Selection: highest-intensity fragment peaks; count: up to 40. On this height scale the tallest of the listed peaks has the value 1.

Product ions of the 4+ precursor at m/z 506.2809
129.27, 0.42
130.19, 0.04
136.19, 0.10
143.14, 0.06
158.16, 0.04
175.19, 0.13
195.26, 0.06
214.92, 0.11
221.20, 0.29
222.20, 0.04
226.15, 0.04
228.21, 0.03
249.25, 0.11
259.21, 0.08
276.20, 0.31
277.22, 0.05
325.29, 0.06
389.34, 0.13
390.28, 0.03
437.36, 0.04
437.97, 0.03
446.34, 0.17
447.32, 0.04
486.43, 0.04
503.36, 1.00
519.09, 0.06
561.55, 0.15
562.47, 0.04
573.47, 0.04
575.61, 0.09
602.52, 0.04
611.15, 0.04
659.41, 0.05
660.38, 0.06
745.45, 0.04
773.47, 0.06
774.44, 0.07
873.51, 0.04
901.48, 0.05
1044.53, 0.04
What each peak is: y1 +R at 175.19 | y2 +T at 276.20 | y3 +L at 389.34 | y3²⁺ at 195.26 | y4 +G at 446.34 | y5 +G at 503.36 | y6 +V at 602.52 | y7 +G at 659.41 | y8 +D at 774.44 | b2 +TF at 249.25 | b5 +KPV at 573.47 | b9²⁺ at 519.09 | y1-NH3 at 158.16 | y2-NH3 at 259.21 | a2 at 221.20 | y11²⁺ or b10²⁺ at 575.61 | Y immonium at 136.19 | y3 13C at 390.28 | y4 13C at 447.32
Candidate: TFKPVKGDYIVDGVGGLTR
Estimated confidence: almost certain, 99%
Modified residues: none
Molecular formula: C92H148N24O27
Theoretical neutral mass: 2021.0946 Da
Error: -0.0 ppm
Intensity explained: 65%
Backbone bonds with an ion: 11 of 18

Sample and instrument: Sample organism: Flavobacterium sp. 316. Recorded for this sample: strain: DSM2064 (UW101); treatment: phosphate deplete; dose: 50 µM KH2PO4; medium: Minimal A medium with glucose. For digestion, trypsin was used. Spectra were acquired on Orbitrap Fusion ETD. Fragment masses are of low resolution, good to about 0.5 m/z.